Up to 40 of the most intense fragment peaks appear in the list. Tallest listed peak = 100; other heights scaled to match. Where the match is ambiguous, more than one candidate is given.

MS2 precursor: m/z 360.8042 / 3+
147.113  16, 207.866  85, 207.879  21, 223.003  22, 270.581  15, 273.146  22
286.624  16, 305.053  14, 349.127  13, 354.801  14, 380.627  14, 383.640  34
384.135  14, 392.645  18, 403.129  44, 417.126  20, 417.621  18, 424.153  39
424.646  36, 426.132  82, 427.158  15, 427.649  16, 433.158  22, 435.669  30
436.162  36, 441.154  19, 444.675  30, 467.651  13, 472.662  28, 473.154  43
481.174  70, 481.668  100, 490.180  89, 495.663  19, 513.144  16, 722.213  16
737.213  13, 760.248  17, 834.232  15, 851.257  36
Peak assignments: -
Likeliest peptide: not identified
Precursor neutral mass: 1079.391 Da

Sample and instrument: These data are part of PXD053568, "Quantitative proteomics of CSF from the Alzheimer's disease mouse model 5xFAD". Source organism: Mus musculus. Sample conditions: material: cerebrospinal fluid. Digestion enzyme: trypsin. Fragmentation: HCD; instrument: Q Exactive HF.